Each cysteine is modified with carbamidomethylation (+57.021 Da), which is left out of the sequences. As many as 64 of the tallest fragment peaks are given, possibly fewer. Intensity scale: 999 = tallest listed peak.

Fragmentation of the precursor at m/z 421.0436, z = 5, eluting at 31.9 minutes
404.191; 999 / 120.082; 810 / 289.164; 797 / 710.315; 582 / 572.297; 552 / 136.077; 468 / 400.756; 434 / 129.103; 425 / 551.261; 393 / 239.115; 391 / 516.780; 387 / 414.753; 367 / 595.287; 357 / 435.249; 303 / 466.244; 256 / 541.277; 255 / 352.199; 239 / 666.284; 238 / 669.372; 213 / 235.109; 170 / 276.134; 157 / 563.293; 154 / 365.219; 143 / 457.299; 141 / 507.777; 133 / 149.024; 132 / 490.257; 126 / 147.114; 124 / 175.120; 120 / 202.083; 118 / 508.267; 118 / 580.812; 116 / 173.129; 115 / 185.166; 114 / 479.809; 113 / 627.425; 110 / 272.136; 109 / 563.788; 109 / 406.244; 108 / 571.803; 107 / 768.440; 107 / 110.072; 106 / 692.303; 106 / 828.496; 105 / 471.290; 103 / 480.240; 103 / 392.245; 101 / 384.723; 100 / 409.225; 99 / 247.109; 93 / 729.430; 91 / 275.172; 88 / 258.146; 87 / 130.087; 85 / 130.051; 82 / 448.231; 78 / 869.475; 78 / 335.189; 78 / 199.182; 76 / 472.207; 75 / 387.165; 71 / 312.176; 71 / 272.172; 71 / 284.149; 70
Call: SNKGKTLVIQYTVKHEQK [confident]
Mods: none
Molecular formula: C93H157N27O28
Bonds covered: 11 of 17
From protein: Calreticulin-3 (CALR3, Q96L12)
Location: 85-102
Species: Homo sapiens
Observed mass: 2100.182 Da
Assigned peaks:
y9-NH3^2 572.30
immonium Y 136.08
y1-H2O 129.10
y8^2 516.78
b8^2 414.75
y7^2 435.25
y4 541.28
y5 669.37
b7^2 365.22
y8-H2O^2 507.78
y1 147.11
b2 202.08
y8-NH3^2 508.27
y9^2 580.81
b8-NH3^2 406.24
y9-H2O^2 571.80
y6 768.44
immonium H 110.07
b8 828.50
b9^2 471.29
y6^2 384.72
b7 729.43
y2 275.17
y2-NH3 258.15
y1-NH3 130.09
y5^2 335.19

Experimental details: The sample was prepared from Homo sapiens. Fragmentation used: HCD.